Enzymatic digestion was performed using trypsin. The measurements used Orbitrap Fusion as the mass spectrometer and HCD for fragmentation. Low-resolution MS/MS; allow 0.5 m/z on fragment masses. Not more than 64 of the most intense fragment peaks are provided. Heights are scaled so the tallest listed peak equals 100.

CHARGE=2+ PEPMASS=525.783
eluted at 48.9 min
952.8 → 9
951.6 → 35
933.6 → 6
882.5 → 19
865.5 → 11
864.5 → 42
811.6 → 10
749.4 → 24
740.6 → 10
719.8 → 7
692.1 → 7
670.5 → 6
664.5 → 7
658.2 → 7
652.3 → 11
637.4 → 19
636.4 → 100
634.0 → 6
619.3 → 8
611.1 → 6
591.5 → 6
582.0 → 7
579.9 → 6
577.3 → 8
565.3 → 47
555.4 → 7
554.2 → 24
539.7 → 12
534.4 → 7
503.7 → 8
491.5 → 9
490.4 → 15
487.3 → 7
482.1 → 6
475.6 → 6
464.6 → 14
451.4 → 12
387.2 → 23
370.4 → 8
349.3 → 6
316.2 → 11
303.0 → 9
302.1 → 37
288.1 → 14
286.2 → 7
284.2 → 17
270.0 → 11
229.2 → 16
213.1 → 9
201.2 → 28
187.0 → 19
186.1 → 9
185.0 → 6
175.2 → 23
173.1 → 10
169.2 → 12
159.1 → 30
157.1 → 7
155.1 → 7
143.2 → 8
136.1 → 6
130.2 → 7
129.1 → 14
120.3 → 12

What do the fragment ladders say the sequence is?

The uncharged mass of the precursor at m/z 525.783 (2+) is 1049.551 Da.

y series, C-terminal residue first, counted from water plus a proton (19.018):
y1 175.2: +156.2 = R
y2 288.1: +112.9 = L/I
y3 451.4: +163.3 = Y
y4 565.3: +113.9 = N
y5 636.4: +71.1 = A
y6 749.4: +113.0 = L/I
y7 864.5: +115.1 = D
y8 951.6: +87.1 = S
From the final y ion to the whole peptide (MH+): 99.0 = V

b series, N-terminal residue first, counted from a proton (1.007):
b(n) 187.0: +186.0 = a gap (could be W, or A + D, or E + G, or S + V, in either order)
b(n) 302.1: +115.1 = D

VSDIANYIR matches; calculated mass 1049.551 Da. The ladders do not distinguish L from I.

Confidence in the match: 99%
Identified fragments: immonium Y at 136.1, y1-H2O+ at 157.1, a2+ at 159.1, b2-H2O+ at 169.2, y1+ at 175.2, b2+ at 187.0, b3-H2O+ at 284.2, y2+ at 288.1, b3+ at 302.1, y3+ at 451.4, y4+ at 565.3, y5-NH3+ at 619.3, y5+ at 636.4, y5+ 13C at 637.4, y6+ at 749.4, y7+ at 864.5, y7+ 13C at 865.5, y8-H2O+ at 933.6, y8+ at 951.6